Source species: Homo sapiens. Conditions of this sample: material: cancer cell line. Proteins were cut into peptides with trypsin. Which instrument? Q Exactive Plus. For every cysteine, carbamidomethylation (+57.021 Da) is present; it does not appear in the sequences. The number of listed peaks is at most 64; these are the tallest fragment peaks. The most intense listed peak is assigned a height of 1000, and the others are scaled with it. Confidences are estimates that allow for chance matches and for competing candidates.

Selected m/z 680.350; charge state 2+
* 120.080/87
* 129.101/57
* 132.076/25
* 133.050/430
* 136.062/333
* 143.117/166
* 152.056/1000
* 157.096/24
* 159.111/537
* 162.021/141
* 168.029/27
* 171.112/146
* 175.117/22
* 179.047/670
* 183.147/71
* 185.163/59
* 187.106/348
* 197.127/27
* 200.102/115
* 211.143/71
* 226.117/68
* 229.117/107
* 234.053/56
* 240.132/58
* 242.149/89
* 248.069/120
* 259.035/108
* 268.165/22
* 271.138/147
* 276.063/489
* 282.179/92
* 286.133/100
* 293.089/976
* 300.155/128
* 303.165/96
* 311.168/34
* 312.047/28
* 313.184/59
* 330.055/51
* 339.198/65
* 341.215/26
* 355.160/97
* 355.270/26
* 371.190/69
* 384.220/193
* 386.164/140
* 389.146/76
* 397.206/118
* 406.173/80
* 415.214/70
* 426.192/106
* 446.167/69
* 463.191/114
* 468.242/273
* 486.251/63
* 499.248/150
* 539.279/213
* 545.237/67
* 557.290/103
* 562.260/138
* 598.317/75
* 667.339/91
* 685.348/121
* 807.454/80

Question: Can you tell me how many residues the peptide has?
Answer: It contains 13 residues.

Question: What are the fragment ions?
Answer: 179.047 -> y1 +C; 293.089 -> y2 +N; 406.173 -> y3 +L; 463.191 -> y4 +G; 562.260 -> y5 +V; 187.106 -> b2 +SV; 415.214 -> b4 +LD; 486.251 -> b5 +A; 557.290 -> b6 +A; 685.348 -> b7 +Q; 276.063 -> y2-NH3; 389.146 -> y3-NH3; 446.167 -> y4-NH3; 545.237 -> y5-NH3; 282.179 -> b3-H2O; 397.206 -> b4-H2O; 468.242 -> b5-H2O; 539.279 -> b6-H2O; 667.339 -> b7-H2O; 159.111 -> a2; 129.101 -> internal VG-CO; 143.117 -> internal GL-CO; 157.096 -> internal VG; 171.112 -> internal GL; 200.102 -> internal AQ; 229.117 -> internal LD; 242.149 -> internal QI; 271.138 -> internal AAQ; 300.155 -> internal LDA; 313.184 -> internal AQI; 341.215 -> internal QIV; 371.190 -> internal LDAA; 384.220 -> internal AAQI; 386.164 -> internal DAAQ

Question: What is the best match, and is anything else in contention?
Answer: SVLDAAQIVGLNC
Estimated confidence: confident, 99%

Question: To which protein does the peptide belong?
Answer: Heat shock protein 105 kDa (HSPH1, Q92598), residues 155 to 167.

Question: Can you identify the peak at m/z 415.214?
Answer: m/z 415.214 corresponds to b4, i.e. the first 4 residues (SVLD), charge 1+.

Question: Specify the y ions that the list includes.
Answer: y1, y2, y3, y4 and y5.